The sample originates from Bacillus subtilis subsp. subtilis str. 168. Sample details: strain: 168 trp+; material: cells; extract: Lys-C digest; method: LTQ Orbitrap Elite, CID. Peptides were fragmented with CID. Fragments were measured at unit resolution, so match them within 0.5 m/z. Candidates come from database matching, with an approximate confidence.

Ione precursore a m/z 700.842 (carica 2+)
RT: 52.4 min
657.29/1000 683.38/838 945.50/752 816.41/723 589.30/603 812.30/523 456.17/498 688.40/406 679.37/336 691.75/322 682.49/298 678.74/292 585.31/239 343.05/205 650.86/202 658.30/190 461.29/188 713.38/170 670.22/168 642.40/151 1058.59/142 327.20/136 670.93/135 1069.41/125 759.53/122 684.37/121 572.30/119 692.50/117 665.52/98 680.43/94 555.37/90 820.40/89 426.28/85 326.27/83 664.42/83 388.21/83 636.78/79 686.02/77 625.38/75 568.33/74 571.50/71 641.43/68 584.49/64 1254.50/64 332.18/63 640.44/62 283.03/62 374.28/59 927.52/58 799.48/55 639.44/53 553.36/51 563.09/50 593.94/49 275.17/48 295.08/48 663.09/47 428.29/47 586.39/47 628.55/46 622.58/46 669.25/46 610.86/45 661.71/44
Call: (+43.01)-GNQIEGAVQEGQK (confidence 90%)
Modified residues: carbamylation on the N-terminus; Formula: C56H93N19O23; Calculated monoisotopic mass: 1399.6692 Da; Matched intensity: 54%; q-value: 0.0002; Protein match: Orotate phosphoribosyltransferase (pyrE, P25972); Order taken from the database: none
Peak assignments: 275.17 y2 | 326.27 b3-NH3 | 332.18 y3 | 343.05 b3 | 428.29 a4 | 456.17 b4 | 461.29 y4 | 568.33 b5-NH3 | 572.30 y5-NH3 | 585.31 b5 | 586.39 b5 M+1 | 589.30 y5 | 593.94 y11²⁺ | 625.38 b6-NH3 | 642.40 b6 | 650.86 y12²⁺ | 688.40 y6 | 691.75 precursor-H2O²⁺ | 713.38 b7 | 759.53 y7 | 799.48 y8-NH3 | 812.30 b8 | 816.41 y8 | 927.52 y9-H2O | 945.50 y9 | 1058.59 y10 | 1069.41 b10 | 1254.50 b12